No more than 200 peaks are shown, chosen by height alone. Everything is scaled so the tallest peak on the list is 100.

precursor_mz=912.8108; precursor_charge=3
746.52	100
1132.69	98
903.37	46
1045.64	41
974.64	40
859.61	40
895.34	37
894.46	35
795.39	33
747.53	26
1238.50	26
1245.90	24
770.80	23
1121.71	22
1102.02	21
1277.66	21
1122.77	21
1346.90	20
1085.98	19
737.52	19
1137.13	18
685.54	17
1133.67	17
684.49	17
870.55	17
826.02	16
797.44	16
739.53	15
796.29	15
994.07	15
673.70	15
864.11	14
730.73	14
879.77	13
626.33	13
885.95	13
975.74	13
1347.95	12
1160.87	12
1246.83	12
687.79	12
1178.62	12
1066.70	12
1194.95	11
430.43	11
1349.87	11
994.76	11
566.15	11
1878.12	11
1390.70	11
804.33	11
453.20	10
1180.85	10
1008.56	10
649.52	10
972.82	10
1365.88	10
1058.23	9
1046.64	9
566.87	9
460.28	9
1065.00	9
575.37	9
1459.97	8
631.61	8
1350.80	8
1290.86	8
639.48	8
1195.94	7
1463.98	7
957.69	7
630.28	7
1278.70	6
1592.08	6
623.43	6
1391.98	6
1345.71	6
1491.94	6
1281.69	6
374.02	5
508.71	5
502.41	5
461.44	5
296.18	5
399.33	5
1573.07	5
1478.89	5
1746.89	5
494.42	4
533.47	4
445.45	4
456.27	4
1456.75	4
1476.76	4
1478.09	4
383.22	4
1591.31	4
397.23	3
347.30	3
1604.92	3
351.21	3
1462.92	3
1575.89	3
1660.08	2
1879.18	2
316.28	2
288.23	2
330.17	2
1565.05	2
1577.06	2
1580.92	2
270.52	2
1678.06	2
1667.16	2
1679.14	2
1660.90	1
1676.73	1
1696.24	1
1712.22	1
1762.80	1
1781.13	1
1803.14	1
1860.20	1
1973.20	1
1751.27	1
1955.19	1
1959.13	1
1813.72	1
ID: FNSDASKEEGIVLTISADLPFAQKR (high)
Modifications: none
Elemental formula: C121H194N32O40
Bond coverage: 21 of 24
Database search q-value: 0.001
Species: Staphylococcus aureus
Measured neutral mass: 2735.411 Da
Order not shown by the fragments: A22-K24
Identified fragments: 746.52 (y(6)) | 1132.69 (y(10)) | 1045.64 (y(9)) | 974.64 (y(8)) | 859.61 (y(7)) | 747.53 (y(6) M+1) | 1238.50 (y(23)²⁺) | 1245.90 (y(11)) | 1102.02 (y(20)²⁺) | 1277.66 (b(12)) | 1346.90 (y(12)) | 737.52 (b(14)-H2O²⁺) | 1137.13 (y(21)²⁺) | 1133.67 (y(10) M+1) | 826.02 (y(23)³⁺) | 994.07 (y(18)²⁺) | 864.11 (y(24)³⁺) | 730.73 (y(13)²⁺) | 975.74 (y(8) M+1) | 1347.95 (y(12) M+1) | 1246.83 (y(11) M+1) | 1178.62 (b(11)) | 1194.95 (y(22)²⁺) | 430.43 (y(7)²⁺) | 1878.12 (b(18)) | 1390.70 (b(13)) | 1008.56 (b(9)) | 649.52 (y(5)) | 1058.23 (y(19)²⁺) | 1046.64 (y(9) M+1) | 566.87 (y(10)²⁺) | 1459.97 (y(13)) | 639.48 (b(12)²⁺) | 957.69 (y(8)-NH3) | 1278.70 (b(12) M+1) | 623.43 (y(11)²⁺) | 1491.94 (b(14)) | 1281.69 (b(24)²⁺) | 374.02 (y(6)²⁺) | 502.41 (y(4)) | 533.47 (b(10)²⁺) | 1604.92 (b(15)) | 1879.18 (b(18) M+1)

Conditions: Sample species: Staphylococcus aureus subsp. aureus str. Newman. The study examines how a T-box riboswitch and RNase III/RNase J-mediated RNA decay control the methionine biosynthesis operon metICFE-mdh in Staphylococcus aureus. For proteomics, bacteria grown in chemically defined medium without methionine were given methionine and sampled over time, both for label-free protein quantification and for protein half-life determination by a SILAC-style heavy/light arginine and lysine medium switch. The sample: strain: Newman; material: cells; medium: chemically defined medium without methionine; treatment: methionine addition after methionine deprivation; dose: 10 mM methionine. Protease: trypsin. The fragment scans are low resolution (about ±0.5 m/z).